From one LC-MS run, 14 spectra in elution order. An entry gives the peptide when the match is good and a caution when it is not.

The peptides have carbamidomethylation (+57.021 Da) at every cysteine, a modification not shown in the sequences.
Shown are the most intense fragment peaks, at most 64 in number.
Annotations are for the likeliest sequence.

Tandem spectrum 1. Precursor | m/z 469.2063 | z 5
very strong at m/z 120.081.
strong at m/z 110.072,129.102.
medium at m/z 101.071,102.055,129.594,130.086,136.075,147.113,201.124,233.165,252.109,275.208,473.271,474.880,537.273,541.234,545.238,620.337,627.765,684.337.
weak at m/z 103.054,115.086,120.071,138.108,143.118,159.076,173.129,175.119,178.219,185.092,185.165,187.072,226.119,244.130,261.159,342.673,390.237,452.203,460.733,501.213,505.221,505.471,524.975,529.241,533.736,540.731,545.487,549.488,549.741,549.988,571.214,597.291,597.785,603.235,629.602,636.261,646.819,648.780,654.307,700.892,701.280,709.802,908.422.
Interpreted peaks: 120.081 [immonium F], 129.102 [y(1)-H2O], 110.072 [immonium H], 275.208 [y(2)], 233.165 [a(2)], 147.113 [y(1)], 537.273 [y(4)], 627.765 [b(10)(2+)], 684.337 [y(5)], 102.055 [immonium E], 473.271 [y(4)-CH4SO], 620.337 [y(5)-CH4SO], 130.086 [y(1)-NH3], 101.071 [immonium Q], 129.594 [y(2)-NH3(2+)], 252.109 [internal NH], 342.673 [y(5)(2+)], 505.221 [y(11)(3+)], 244.130 [internal DK], 701.280 [b(11)(2+)], 261.159 [b(2)], 138.108 [y(2)(2+)], 390.237 [y(3)]
Interpretation: FLNHSTEHQCM[Oxidation]QEFM[Oxidation]DKK
Certainty: confident
Intensity explained: 67%; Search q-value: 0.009

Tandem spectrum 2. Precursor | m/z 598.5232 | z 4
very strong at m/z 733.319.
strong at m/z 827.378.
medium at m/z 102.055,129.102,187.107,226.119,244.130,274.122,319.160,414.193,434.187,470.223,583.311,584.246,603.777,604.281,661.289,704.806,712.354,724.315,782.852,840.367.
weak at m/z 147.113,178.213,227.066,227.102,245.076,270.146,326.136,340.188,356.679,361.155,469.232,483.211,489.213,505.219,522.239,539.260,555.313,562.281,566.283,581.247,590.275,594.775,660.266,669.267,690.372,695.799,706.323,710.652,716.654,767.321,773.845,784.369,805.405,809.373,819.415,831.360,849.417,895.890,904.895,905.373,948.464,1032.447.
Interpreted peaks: 733.319 [y(13)(2+)], 827.378 [b(7)], 840.367 [y(15)(2+)], 724.315 [y(13)-H2O(2+)], 704.806 [y(12)(2+)], 782.852 [y(14)(2+)], 583.311 [b(5)], 661.289 [y(11)(2+)], 470.223 [b(4)], 129.102 [y(1)-H2O], 226.119 [b(2)-H2O], 434.187 [y(4)], 319.160 [y(3)], 414.193 [b(7)(2+)], 712.354 [b(6)], 604.281 [y(10)(2+) isotope], 102.055 [immonium E], 244.130 [b(2)], 603.777 [y(10)(2+)], 716.654 [y(19)(3+)], 245.076 [internal ED], 147.113 [y(1)], 227.102 [b(2)-NH3], 566.283 [b(5)-NH3], 594.775 [y(10)-H2O(2+)], 809.373 [b(7)-H2O], 489.213 [y(13)(3+)], 904.895 [y(16)(2+)], 773.845 [y(14)-H2O(2+)], 340.188 [internal PEI], 690.372 [y(6)], 831.360 [y(15)-H2O(2+)], 895.890 [y(16)-H2O(2+)], 948.464 [y(8)], 469.232 [internal PEIE], 562.281 [y(5)], 522.239 [y(14)(3+)], 695.799 [y(12)-H2O(2+)], 819.415 [y(7)], 539.260 [y(9)(2+)], 555.313 [a(5)], 227.066 [internal ED-H2O], 356.679 [b(6)(2+)], 710.652 [b(19)(3+)]
Interpretation: DKPEIEDVGSDEEEEKKDGDK
Certainty: confident
Intensity explained: 84%; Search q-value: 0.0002

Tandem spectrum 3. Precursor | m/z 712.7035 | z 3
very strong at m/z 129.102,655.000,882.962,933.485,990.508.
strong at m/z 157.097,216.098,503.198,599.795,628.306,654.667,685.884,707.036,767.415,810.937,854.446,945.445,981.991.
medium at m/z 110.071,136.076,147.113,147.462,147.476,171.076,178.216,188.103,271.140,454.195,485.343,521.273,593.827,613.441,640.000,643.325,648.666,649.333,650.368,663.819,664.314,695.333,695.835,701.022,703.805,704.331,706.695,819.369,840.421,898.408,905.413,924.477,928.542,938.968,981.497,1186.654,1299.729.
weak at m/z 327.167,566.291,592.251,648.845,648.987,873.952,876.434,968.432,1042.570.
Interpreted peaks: 882.962 [y(17)(2+)], 129.102 [a(2)], 990.508 [y(19)(2+)], 933.485 [y(18)(2+)], 854.446 [y(16)(2+)], 157.097 [b(2)], 981.991 [y(19)-NH3(2+)], 707.036 [prec-NH3(3+)], 810.937 [y(15)(2+)], 767.415 [y(14)(2+)], 685.884 [y(13)(2+)], 216.098 [internal NT], 1186.654 [y(11)], 981.497 [y(19)-H2O(2+)], 706.695 [prec-H2O(3+)], 485.343 [y(4)], 650.368 [y(12)(2+)], 613.441 [y(5)], 271.140 [b(3)], 188.103 [internal NT-CO], 924.477 [y(18)-H2O(2+)], 147.113 [y(1)], 593.827 [y(11)(2+)], 928.542 [y(8)], 1299.729 [y(12)], 819.369 [b(9)-H2O], 136.076 [immonium Y], 873.952 [y(17)-H2O(2+)]
Interpretation: GVNTGSSYALGSNAEDKPIKK
Certainty: confident
Intensity explained: 61%; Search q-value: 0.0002

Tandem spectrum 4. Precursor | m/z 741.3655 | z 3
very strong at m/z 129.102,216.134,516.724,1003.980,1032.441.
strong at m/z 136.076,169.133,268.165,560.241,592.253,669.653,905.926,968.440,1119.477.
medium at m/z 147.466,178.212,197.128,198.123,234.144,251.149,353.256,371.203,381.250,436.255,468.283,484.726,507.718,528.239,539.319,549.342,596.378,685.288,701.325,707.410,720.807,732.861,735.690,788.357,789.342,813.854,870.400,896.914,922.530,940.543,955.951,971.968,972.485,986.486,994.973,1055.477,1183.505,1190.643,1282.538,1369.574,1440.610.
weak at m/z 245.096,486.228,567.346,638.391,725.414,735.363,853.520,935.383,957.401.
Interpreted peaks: 129.102 [y(1)-H2O], 516.724 [y(9)(2+)], 1032.441 [y(9)], 1003.980 [y(19)(2+)], 216.134 [b(2)], 136.076 [immonium Y], 1119.477 [y(10)], 268.165 [internal PVA], 968.440 [y(9)-CH4SO], 669.653 [y(19)(3+)], 560.241 [y(10)(2+)], 169.133 [internal PV-CO], 905.926 [y(17)(2+)], 381.250 [internal PVAI], 813.854 [y(15)(2+)], 788.357 [y(7)], 484.726 [y(9)-CH4SO(2+)], 197.128 [internal PV], 198.123 [b(2)-H2O], 972.485 [y(19)-CH4SO(2+) isotope], 922.530 [b(10)-H2O], 371.203 [y(3)], 1369.574 [y(12)], 994.973 [b(19)(2+)], 1190.643 [b(12)], 1282.538 [y(11)], 1055.477 [y(10)-CH4SO], 507.718 [y(9)-H2O(2+)], 685.288 [y(12)(2+)], 234.144 [y(2)], 870.400 [y(16)(2+)], 720.807 [y(13)(2+)], 971.968 [y(19)-CH4SO(2+)], 468.283 [internal PVAIS], 735.690 [prec-NH3(3+)], 1440.610 [y(13)], 701.325 [y(6)], 528.239 [y(10)-CH4SO(2+)], 940.543 [b(10)], 896.914 [y(17)-H2O(2+)], 596.378 [b(6)], 935.383 [y(8)], 735.363 [prec-H2O(3+)], 486.228 [y(4)], 567.346 [internal PVAISV], 853.520 [b(9)], 245.096 [internal PM[Oxidation]]
Interpretation: SKPVAISVASYSPM[Oxidation]SSQDHSK
Certainty: confident
Intensity explained: 83%; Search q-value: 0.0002

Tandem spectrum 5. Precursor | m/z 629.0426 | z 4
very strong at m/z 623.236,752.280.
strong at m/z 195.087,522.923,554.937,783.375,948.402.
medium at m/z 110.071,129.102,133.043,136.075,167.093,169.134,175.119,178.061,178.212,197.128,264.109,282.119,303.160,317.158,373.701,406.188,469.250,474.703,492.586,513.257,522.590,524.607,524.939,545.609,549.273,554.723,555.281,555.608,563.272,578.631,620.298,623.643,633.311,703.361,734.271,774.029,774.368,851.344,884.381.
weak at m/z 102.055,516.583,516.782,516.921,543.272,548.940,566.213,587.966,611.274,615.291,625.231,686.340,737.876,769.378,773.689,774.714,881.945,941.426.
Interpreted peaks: 752.280 [y(6)], 623.236 [y(5)], 948.402 [y(8)], 195.087 [b(2)], 783.375 [b(14)(2+)], 554.937 [b(15)(3+)], 522.923 [b(14)(3+) isotope], 522.590 [b(14)(3+)], 474.703 [y(8)(2+)], 169.134 [internal PV-CO], 555.281 [b(15)(3+) isotope], 774.368 [b(14)-H2O(2+)], 851.344 [y(7)], 317.158 [b(6)(2+)], 884.381 [y(15)(2+)], 633.311 [b(6)], 703.361 [b(13)(2+)], 734.271 [y(6)-H2O], 373.701 [b(7)(2+)], 555.608 [b(15)(3+) 2nd isotope], 110.071 [immonium H], 774.029 [y(20)(3+) isotope], 175.119 [y(1)], 406.188 [y(3)], 282.119 [b(3)], 264.109 [b(3)-H2O], 197.128 [internal PV], 133.043 [immonium C(cam)], 167.093 [a(2)], 469.250 [b(13)(3+)], 554.723 [y(9)(2+)], 773.689 [y(20)(3+)], 615.291 [b(6)-H2O], 102.055 [immonium E], 587.966 [b(16)(3+)], 516.782 [b(10)(2+)], 566.213 [y(4)]
Interpretation: GHSITHLGTKPFECPVEGCCAR
Certainty: confident
Intensity explained: 76%; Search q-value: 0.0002

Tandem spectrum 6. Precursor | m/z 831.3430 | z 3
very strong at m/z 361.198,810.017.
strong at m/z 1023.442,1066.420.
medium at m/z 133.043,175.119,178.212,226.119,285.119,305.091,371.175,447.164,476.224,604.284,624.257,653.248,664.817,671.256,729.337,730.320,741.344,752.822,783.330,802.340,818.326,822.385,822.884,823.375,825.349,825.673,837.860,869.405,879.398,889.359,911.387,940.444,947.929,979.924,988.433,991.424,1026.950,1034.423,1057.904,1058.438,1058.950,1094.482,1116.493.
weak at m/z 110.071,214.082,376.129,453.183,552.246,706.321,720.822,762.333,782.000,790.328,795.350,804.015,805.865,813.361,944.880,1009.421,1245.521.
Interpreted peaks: 361.198 [y(2)], 810.017 [prec-CH4SO(3+)], 1066.420 [b(19)(2+)], 1023.442 [y(16)(2+)], 825.673 [prec-NH3(3+)], 741.344 [y(5)], 988.433 [b(10)], 911.387 [y(14)(2+)], 979.924 [y(15)(2+)], 604.284 [y(4)], 1058.950 [y(17)(2+)], 837.860 [y(13)(2+)], 825.349 [prec-H2O(3+)], 818.326 [b(8)], 305.091 [b(3)], 133.043 [immonium C(cam)], 1094.482 [y(18)(2+)], 802.340 [y(12)(2+)], 940.444 [y(7)], 879.398 [y(14)-CH4SO(2+)], 889.359 [b(9)], 447.164 [b(5)], 175.119 [y(1)], 671.256 [b(7)], 371.175 [y(5)(2+)], 947.929 [y(15)-CH4SO(2+)], 1057.904 [b(19)-NH3(2+)], 869.405 [y(6)], 1026.950 [y(17)-CH4SO(2+)], 783.330 [y(19)(3+)], 624.257 [y(9)(2+)], 476.224 [y(3)], 653.248 [b(7)-H2O], 1116.493 [b(11)], 944.880 [b(17)(2+)], 376.129 [b(4)], 1245.521 [b(12)], 805.865 [y(13)-CH4SO(2+)], 110.071 [immonium H], 790.328 [a(8)]
Interpretation: SGCAASHFAVQECM[Oxidation]AQHQDWR
Certainty: probable
Intensity explained: 76%; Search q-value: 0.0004

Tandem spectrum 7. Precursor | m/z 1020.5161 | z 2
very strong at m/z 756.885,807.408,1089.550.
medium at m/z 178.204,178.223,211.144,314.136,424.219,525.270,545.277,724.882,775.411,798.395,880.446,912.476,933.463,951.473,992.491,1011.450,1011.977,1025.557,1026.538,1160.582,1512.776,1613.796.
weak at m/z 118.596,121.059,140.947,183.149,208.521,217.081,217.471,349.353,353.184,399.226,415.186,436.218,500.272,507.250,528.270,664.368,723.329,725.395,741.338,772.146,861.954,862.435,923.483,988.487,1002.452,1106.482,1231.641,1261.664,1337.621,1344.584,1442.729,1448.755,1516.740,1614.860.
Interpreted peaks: 807.408 [y(16)(2+)], 1089.550 [y(10)], 1025.557 [y(10)-CH4SO], 951.473 [b(10)], 775.411 [y(16)-CH4SO(2+)], 545.277 [y(10)(2+)], 912.476 [y(18)(2+)], 1160.582 [y(11)], 525.270 [internal PPSATA], 992.491 [y(9)], 1011.977 [prec-NH3(2+)], 798.395 [y(7)], 933.463 [b(10)-H2O], 314.136 [b(3)], 1613.796 [y(16)], 211.144 [internal PL], 880.446 [b(9)], 353.184 [internal PPSA], 923.483 [a(10)], 862.435 [b(9)-H2O], 183.149 [internal PL-CO], 1261.664 [y(12)], 1516.740 [y(15)], 217.081 [b(2)]
Interpretation: SEPLPPSATAPPPPGPM[Oxidation]QPR
Certainty: probable
Intensity explained: 62%; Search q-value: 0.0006

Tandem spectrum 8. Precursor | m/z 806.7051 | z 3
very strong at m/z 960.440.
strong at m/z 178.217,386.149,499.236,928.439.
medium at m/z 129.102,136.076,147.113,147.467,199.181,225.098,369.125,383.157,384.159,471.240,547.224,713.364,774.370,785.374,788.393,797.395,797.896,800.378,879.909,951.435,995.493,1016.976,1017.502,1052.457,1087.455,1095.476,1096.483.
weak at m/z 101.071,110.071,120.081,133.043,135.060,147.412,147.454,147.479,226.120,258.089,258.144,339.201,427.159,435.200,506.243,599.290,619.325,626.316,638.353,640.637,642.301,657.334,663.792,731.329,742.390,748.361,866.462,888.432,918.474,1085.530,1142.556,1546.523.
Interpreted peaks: 960.440 [y(18)(2+)], 928.439 [y(18)-CH4SO(2+)], 386.149 [b(3)], 499.236 [b(4)], 1096.483 [b(11)-H2O isotope], 1095.476 [b(11)-H2O], 225.098 [internal SH], 951.435 [y(18)-H2O(2+)], 369.125 [b(3)-NH3], 147.113 [y(1)], 471.240 [a(4)], 129.102 [y(1)-H2O], 1016.976 [y(19)(2+)], 136.076 [immonium Y], 785.374 [prec-CH4SO(3+)], 506.243 [y(4)], 1142.556 [y(10)], 918.474 [y(8)], 435.200 [y(3)], 258.089 [b(2)], 619.325 [y(5)], 110.071 [immonium H], 226.120 [internal PQ], 748.361 [y(6)], 731.329 [y(6)-NH3], 101.071 [immonium Q], 339.201 [internal PQL], 258.144 [y(2)-NH3], 133.043 [a(1)]
Interpretation: CPQLPGGGAQM[Oxidation]YSHGIELACQK
Certainty: probable
Intensity explained: 59%; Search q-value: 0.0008

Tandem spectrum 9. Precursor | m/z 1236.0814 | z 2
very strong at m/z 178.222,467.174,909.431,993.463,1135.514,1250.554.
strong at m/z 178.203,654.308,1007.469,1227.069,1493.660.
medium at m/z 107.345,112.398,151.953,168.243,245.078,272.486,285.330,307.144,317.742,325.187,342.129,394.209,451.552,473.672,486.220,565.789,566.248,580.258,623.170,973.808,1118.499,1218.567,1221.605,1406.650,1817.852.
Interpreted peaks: 909.431 [y(16)(2+)], 1250.554 [y(10)], 993.463 [y(18)(2+)], 467.174 [y(3)], 1135.514 [y(9)], 1493.660 [y(13)], 1007.469 [y(8)], 1227.069 [prec-H2O(2+)], 654.308 [b(6)], 580.258 [y(4)], 1817.852 [y(16)], 486.220 [b(4)], 307.144 [y(2)], 394.209 [internal PAPQ], 1406.650 [y(12)], 342.129 [internal DEP], 245.078 [internal DE], 1221.605 [b(12)], 325.187 [internal PQV], 1118.499 [y(9)-NH3], 566.248 [b(5)-NH3]
Interpretation: QLDEPAPQVSGVDQGQELLCCK
Certainty: probable
Intensity explained: 76%; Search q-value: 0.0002

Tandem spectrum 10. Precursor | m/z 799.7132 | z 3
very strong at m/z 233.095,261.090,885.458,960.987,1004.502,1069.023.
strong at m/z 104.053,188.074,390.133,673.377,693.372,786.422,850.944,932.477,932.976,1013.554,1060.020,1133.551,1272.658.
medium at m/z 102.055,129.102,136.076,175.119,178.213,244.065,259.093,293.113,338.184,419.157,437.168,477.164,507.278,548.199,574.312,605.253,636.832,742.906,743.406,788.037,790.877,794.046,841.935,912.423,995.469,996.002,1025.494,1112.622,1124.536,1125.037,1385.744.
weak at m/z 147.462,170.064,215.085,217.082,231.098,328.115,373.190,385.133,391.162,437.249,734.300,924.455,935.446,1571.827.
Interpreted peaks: 1069.023 [y(18)(2+)], 261.090 [b(2)], 233.095 [a(2)], 1004.502 [y(17)(2+)], 885.458 [y(7)], 960.987 [y(16)(2+)], 850.944 [y(14)(2+)], 786.422 [y(13)(2+)], 104.053 [immonium M], 1013.554 [y(8)], 932.976 [y(15)(2+) isotope], 673.377 [y(5)], 693.372 [y(11)(2+)], 390.133 [b(3)], 1133.551 [y(19)(2+)], 932.477 [y(15)(2+)], 1272.658 [y(10)], 1060.020 [y(18)-H2O(2+)], 636.832 [y(10)(2+)], 1112.622 [y(9)], 1385.744 [y(11)], 1125.037 [y(19)-NH3(2+)], 743.406 [y(12)(2+) isotope], 136.076 [immonium Y], 259.093 [internal EE], 912.423 [b(16)(2+)], 742.906 [y(12)(2+)], 175.119 [y(1)], 507.278 [y(8)(2+)], 574.312 [y(4)], 1124.536 [y(19)-H2O(2+)], 437.168 [internal ESGY], 338.184 [y(2)], 477.164 [b(4)], 841.935 [y(14)-H2O(2+)], 293.113 [internal YE], 102.055 [immonium E], 437.249 [y(3)], 217.082 [internal ES], 373.190 [internal VLC], 1571.827 [y(13)], 231.098 [internal EE-CO]
Interpretation: MEESGYESVLCVKPDVHVYR
Certainty: confident
Intensity explained: 88%; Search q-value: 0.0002

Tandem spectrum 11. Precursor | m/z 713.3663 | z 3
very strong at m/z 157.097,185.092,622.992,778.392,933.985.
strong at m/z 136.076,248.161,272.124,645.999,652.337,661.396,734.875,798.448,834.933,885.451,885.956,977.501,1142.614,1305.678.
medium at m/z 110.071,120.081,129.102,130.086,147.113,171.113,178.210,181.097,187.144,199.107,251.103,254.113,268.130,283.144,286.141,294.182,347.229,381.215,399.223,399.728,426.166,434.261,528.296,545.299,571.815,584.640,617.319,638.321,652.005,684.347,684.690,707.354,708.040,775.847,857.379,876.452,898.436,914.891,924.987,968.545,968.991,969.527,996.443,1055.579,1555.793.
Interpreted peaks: 185.092 [b(2)], 933.985 [y(17)(2+)], 157.097 [a(2)], 622.992 [y(17)(3+)], 778.392 [y(14)(2+)], 977.501 [y(18)(2+)], 272.124 [b(3)], 136.076 [immonium Y], 248.161 [y(2)], 885.956 [y(16)(2+) isotope], 834.933 [y(15)(2+)], 1142.614 [y(11)], 652.337 [b(7)-H2O], 798.448 [y(7)], 885.451 [y(16)(2+)], 734.875 [y(13)(2+)], 1305.678 [y(12)], 661.396 [y(6)], 434.261 [y(4)], 968.545 [y(9)], 147.113 [y(1)], 399.728 [y(7)(2+)], 652.005 [y(18)(3+)], 1055.579 [y(10)], 707.354 [prec-H2O(3+)], 684.690 [y(19)(3+) isotope], 199.107 [internal PT], 254.113 [b(3)-H2O], 129.102 [y(1)-H2O], 924.987 [y(17)-H2O(2+)], 268.130 [internal SPT-H2O], 399.223 [internal SPTL], 571.815 [y(11)(2+)], 684.347 [y(19)(3+)], 251.103 [internal SY], 286.141 [internal SPT], 171.113 [internal GL], 110.071 [immonium H], 181.097 [internal PT-H2O], 347.229 [y(3)], 968.991 [y(18)-NH3(2+)], 130.086 [y(1)-NH3], 876.452 [y(16)-H2O(2+)], 1555.793 [y(14)], 528.296 [y(10)(2+)]
Interpretation: SPSPTLSYYSSGLHNISVTK
Certainty: confident
Intensity explained: 83%; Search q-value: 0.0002

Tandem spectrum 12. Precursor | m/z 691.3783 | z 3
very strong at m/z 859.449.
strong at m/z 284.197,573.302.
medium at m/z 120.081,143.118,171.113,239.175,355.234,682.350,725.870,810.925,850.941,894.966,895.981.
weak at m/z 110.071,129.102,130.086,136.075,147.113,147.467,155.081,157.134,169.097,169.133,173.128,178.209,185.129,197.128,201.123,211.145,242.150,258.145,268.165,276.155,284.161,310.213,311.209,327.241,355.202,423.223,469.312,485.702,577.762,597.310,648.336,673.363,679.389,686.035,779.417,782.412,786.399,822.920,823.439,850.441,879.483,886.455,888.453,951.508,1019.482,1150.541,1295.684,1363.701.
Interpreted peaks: 859.449 [b(16)(2+)], 894.966 [b(17)(2+)], 810.925 [b(15)(2+)], 120.081 [b(3)-H2O(2+)], 850.941 [b(16)-NH3(2+)], 185.129 [internal AI], 147.113 [y(1)], 850.441 [b(16)-H2O(2+)], 129.102 [y(1)-H2O], 157.134 [internal AI-CO], 201.123 [internal IS], 169.097 [b(4)-NH3(2+)], 886.455 [b(17)-NH3(2+)], 284.161 [y(2)], 130.086 [y(1)-NH3], 110.071 [immonium H], 355.202 [y(3)], 173.128 [internal IS-CO]
Interpretation: GAKPKLMSAISKTFCPAHK
Certainty: possible

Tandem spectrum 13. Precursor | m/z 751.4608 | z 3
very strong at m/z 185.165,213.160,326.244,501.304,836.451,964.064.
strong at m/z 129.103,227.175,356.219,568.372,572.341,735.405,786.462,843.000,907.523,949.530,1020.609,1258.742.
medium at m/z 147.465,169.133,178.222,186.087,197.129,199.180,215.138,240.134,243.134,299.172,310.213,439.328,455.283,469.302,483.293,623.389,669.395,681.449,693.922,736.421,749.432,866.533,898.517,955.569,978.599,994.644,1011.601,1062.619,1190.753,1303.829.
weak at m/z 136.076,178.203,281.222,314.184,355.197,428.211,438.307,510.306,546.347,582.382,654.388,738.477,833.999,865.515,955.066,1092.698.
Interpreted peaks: 213.160 [b(2)], 501.304 [y(5)], 836.451 [y(8)], 185.165 [a(2)], 326.244 [b(3)], 964.064 [y(18)(2+)], 1020.609 [y(19)(2+)], 735.405 [y(7)], 572.341 [y(6)], 1258.742 [y(12)], 907.523 [y(17)(2+)], 949.530 [y(9)], 843.000 [y(16)(2+)], 568.372 [b(5)], 129.103 [y(1)-H2O], 356.219 [internal ILE], 786.462 [y(15)(2+)], 227.175 [internal IL], 681.449 [b(6)], 1062.619 [y(10)], 455.283 [internal VILE], 898.517 [y(17)-H2O(2+)], 1190.753 [b(11)], 439.328 [b(4)], 299.172 [internal IGQ], 736.421 [y(7) isotope], 693.922 [y(13)(2+)], 243.134 [internal LE], 197.129 [internal PV], 199.180 [internal IL-CO], 1303.829 [b(12)], 169.133 [internal PV-CO], 469.302 [internal ILEI], 1011.601 [y(19)-H2O(2+)], 483.293 [y(5)-H2O], 955.569 [y(18)-H2O(2+) isotope], 866.533 [b(8)], 186.087 [internal GQ], 310.213 [internal PVI], 215.138 [internal LT], 749.432 [y(14)-NH3(2+)], 428.211 [internal EIGQ], 314.184 [internal GQK], 955.066 [y(18)-H2O(2+)], 136.076 [immonium Y], 546.347 [b(10)(2+)], 833.999 [y(16)-H2O(2+)], 738.477 [b(7)], 355.197 [internal PGTV], 438.307 [internal KPVI]
Interpretation: LVILEIGQKPVILTYAPGTVK
Certainty: confident
Intensity explained: 92%; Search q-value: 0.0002

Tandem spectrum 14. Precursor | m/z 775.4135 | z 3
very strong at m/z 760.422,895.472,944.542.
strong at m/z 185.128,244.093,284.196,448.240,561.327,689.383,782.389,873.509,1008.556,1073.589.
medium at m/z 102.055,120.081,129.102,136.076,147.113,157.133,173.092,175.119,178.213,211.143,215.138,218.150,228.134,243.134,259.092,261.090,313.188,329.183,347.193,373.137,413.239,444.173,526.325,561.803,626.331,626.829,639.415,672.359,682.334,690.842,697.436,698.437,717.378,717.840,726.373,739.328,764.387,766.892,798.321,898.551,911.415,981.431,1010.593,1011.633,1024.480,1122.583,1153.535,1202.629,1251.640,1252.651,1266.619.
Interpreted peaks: 760.422 [y(7)], 895.472 [b(8)], 944.542 [y(9)], 873.509 [y(8)], 1008.556 [b(9)], 689.383 [y(6)], 448.240 [y(4)], 185.128 [internal LA], 1073.589 [y(10)], 561.327 [y(5)], 782.389 [b(7)], 244.093 [internal NE], 690.842 [b(12)(2+)], 626.829 [b(11)(2+) isotope], 626.331 [b(11)(2+)], 218.150 [y(2)], 373.137 [internal NEE], 102.055 [immonium E], 561.803 [b(10)(2+)], 129.102 [y(1)-H2O], 261.090 [b(2)], 347.193 [y(3)], 243.134 [internal EL], 672.359 [y(6)-NH3], 1202.629 [y(11)], 329.183 [y(3)-H2O], 228.134 [internal LN], 444.173 [internal NEEA], 147.113 [y(1)], 259.092 [internal EE], 682.334 [b(12)-NH3(2+)], 313.188 [internal LAQ], 215.138 [internal IT], 157.133 [internal LA-CO], 1252.651 [b(11) isotope], 1251.640 [b(11)]
Interpretation: MELAHSLLLNEEALAQITEAK
Certainty: confident
Intensity explained: 70%; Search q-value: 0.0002

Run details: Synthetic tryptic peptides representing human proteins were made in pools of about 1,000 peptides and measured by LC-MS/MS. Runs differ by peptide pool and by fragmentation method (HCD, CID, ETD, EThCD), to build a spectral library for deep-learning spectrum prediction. Sample details: run type: standard; material: synthetic tryptic peptide pool. Peptides were fragmented with HCD and the spectra were recorded on Orbitrap Fusion ETD. Material: synthetic peptides.